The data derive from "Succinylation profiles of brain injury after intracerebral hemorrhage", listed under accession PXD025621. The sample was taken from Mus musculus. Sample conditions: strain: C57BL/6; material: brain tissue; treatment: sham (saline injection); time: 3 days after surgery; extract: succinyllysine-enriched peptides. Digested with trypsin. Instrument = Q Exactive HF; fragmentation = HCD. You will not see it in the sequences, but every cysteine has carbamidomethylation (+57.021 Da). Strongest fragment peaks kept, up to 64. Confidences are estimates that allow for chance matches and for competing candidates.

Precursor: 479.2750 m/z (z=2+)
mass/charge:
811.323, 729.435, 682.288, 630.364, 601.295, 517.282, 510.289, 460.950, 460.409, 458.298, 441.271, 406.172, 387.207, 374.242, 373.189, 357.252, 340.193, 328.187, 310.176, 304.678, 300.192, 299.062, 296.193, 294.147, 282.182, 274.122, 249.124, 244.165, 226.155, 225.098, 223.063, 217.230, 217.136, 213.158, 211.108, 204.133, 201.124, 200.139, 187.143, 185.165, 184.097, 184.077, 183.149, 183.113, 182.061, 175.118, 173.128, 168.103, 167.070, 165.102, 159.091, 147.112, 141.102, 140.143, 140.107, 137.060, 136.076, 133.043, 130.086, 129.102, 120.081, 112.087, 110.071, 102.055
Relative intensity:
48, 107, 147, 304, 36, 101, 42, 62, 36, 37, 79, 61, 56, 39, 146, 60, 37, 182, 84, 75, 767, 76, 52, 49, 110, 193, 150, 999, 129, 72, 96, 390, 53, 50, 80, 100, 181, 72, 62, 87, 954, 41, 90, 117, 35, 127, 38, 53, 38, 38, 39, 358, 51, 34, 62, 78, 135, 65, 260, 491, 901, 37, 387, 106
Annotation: 147.112 is y1 +K, 244.165 is y2 +P, 357.252 is y3 +I, 517.282 is y4 +C, 630.364 is y5 +I, 729.435 is y6 +V, 328.187 is b2 +K[Succinyl]V, 441.271 is b3 +I, 601.295 is b4 +C, 129.102 is y1-H2O, 130.086 is y1-NH3, 226.155 is y2-H2O, 310.176 is b2-H2O, 201.124 is a1, 300.192 is a2, 373.189 is internal VIC, 387.207 is internal ICI, 133.043 is imm C(cam)
Proposed sequence: K[Succinyl]VICIPK - 0.99
PTMs: succinylation on K1; Formula: C43H76N10O12S; Theoretical neutral mass: 956.5365 Da; Error: -1.1 ppm; Cleavages seen: 6 of 6; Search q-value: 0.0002; Protein match: Aldo-keto reductase family 1 member A1 (Akr1a1, Q9JII6); Protein positions: 257-263; Species: Mus musculus; Neutral mass: 956.535 Da; Residues the ladder does not order: none